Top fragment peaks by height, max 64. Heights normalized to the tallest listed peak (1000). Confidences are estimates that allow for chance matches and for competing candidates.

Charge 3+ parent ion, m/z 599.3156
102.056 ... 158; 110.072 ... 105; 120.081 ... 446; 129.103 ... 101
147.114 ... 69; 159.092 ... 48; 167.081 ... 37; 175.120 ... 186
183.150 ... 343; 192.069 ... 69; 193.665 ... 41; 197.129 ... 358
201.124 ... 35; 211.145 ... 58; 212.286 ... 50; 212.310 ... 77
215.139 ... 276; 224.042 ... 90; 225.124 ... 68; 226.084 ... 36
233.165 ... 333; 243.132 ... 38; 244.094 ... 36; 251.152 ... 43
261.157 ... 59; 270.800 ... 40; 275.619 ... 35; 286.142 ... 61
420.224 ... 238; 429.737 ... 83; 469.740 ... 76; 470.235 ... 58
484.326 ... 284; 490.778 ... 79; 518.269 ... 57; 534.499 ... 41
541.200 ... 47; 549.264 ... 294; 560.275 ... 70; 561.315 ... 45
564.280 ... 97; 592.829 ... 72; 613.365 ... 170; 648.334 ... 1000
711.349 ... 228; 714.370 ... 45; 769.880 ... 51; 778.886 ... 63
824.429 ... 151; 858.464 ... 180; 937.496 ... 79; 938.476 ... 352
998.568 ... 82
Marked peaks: 648.334 (y6+), 120.081 (imm F), 938.476 (b8+), 183.150 (int PI-CO), 549.264 (y5+), 215.139 (int LE-CO), 420.224 (y4+), 711.349 (b6+), 175.120 (y1+), 858.464 (y8+), 102.056 (imm E), 824.429 (b7+), 110.072 (imm H), 564.280 (b5+), 429.737 (y8++), 469.740 (b8++), 225.124 (int LE-H2O), 286.142 (int VEG), 211.145 (int PI), 518.269 (b9++), 251.152 (int HL), 243.132 (int LE), 167.081 (b2-H2O+)
Assignment: PSHLEFINPIVEGSTR
ID confidence: almost certain
Elemental formula: C80H126N22O25; Mass error: -0.8 ppm; From protein: 2-oxoglutarate dehydrogenase E1 component (odhA, P23129); Protein's organism: Bacillus subtilis

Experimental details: The biological material was derived from Bacillus subtilis subsp. subtilis str. 168. Enzyme used for proteolysis: trypsin. The spectra were recorded on Q Exactive.